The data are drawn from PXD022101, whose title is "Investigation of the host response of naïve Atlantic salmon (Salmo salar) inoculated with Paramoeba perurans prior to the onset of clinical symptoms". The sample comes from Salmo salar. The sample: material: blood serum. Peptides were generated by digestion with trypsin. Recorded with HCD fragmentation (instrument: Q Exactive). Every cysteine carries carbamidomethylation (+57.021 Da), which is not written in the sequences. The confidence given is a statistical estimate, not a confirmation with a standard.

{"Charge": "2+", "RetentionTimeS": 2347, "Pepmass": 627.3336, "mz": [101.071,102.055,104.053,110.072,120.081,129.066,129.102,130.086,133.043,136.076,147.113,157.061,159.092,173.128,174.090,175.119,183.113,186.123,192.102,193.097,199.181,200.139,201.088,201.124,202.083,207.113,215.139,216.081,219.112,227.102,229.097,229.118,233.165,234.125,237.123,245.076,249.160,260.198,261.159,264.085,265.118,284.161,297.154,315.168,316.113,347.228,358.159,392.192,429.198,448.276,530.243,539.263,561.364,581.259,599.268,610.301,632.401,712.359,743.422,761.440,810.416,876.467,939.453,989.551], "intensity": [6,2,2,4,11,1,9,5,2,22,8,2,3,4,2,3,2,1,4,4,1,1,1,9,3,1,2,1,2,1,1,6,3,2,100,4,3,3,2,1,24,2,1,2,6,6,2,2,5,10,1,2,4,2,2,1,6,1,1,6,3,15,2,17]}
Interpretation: TYLDEAITSIK (99%)
Mods: none
Error: -1.9 ppm
Cleavages seen: 9 of 10
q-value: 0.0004
Measured neutral mass: 1252.653 Da
Order taken from the database: T1-Y2
Identified fragments:
- y1 +K, 147.113
- y2 +I, 260.198
- y3 +S, 347.228
- y4 +T, 448.276
- y5 +I, 561.364
- y6 +A, 632.401
- y7 +E, 761.440
- y8 +D, 876.467
- y9 +L, 989.551
- b2 +TY, 265.118
- y1-H2O, 129.102
- y1-NH3, 130.086
- a2, 237.123
- internal SI-CO, 173.128
- internal SI-H2O, 183.113
- internal EA, 201.088
- internal SI, 201.124
- internal IT, 215.139
- internal LD, 229.118
- internal DE, 245.076
- internal DEA, 316.113
- internal LDE, 358.159
- internal LDEA, 429.198
- E immonium, 102.055
- Y immonium, 136.076